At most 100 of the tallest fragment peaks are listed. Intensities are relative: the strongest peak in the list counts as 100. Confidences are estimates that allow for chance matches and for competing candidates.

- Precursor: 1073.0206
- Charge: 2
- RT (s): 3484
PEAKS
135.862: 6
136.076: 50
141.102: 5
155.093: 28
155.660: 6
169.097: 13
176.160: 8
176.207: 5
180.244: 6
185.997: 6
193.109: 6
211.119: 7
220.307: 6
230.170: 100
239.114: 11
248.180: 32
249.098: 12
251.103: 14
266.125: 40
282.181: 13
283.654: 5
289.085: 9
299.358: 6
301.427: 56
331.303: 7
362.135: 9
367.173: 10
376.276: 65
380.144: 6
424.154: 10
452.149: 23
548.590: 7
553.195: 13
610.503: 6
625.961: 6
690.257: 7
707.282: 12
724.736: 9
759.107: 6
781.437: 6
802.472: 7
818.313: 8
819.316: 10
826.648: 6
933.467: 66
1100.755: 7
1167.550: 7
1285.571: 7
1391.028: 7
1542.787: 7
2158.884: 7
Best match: (+42.01)-MDYTHQPALIPC(+57.02)GQDK(+229.16)
Est. probability: 90%
Other candidates: n/a
Mods: acetylation on the N-terminus, carbamidomethylation on C12 and a TMT 6/10/11-plex tag on K16 | Theoretical neutral mass: 2144.0234 Da | Mass error: +1.5 ppm | Cleavages seen: 7 of 15 | Organism: Mus musculus | Precursor neutral mass: 2144.027 Da
Matched peaks:
136.076  imm Y
230.170  intact tag
282.181  int(PAL)
289.085  b2
362.135  int(DYT-H2O)
367.173  int(THQ)
376.276  y1
380.144  int(DYT)
424.154  a3
452.149  b3
553.195  b4
690.257  b5
818.313  b6
933.467  y6

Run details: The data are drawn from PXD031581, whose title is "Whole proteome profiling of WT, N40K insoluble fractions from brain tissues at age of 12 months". Organism: Mus musculus. The sample: run type: fraction series; material: hippocampus; time: 12 months of age; extract: RIPA-insoluble fraction (8 M urea, 2% SDS); tmt mix: wild type and N40K transgenic; fraction: 33. Proteolysis: trypsin. Fragmentation: HCD; instrument: Q Exactive HF.